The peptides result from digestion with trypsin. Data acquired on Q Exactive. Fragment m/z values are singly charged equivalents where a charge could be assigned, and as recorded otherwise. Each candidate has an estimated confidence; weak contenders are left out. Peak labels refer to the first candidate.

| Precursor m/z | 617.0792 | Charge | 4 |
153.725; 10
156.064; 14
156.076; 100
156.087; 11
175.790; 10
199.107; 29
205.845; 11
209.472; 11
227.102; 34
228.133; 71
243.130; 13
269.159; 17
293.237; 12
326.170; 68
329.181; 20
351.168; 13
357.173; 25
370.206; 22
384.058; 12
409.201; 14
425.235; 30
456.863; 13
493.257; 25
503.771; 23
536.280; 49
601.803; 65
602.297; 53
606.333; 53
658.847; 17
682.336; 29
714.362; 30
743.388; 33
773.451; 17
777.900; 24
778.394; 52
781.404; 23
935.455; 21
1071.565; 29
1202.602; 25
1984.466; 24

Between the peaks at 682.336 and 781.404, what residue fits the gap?
The spacing of 99.068 matches valine (V), whose residue mass is 99.068.

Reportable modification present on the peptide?
No, there is none to report.

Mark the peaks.
156.076 = y1 +H; 269.159 = y2 +L; 606.333 = y5 +LHS; 743.388 = y6 +H; 1071.565 = y10; 536.280 = y10++; 1202.602 = y11 +M; 601.803 = y11++; 228.133 = b3 +GGL; 357.173 = b4 +E; 682.336 = b7 +PEV; 781.404 = b8 +V; 329.181 = a4; 199.107 = internal EP-CO; 227.102 = internal EP; 326.170 = internal PEV; 370.206 = internal LQQ; 425.235 = internal PEVV

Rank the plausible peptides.
GGLEPEVVLQQLMSGLAHLHSLH
Match confidence: very high, 99%

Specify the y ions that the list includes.
y1, y2, y5, y6, y10 and y11.

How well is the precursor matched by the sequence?
The error is -0.8 ppm relative to the theoretical m/z of 617.0797.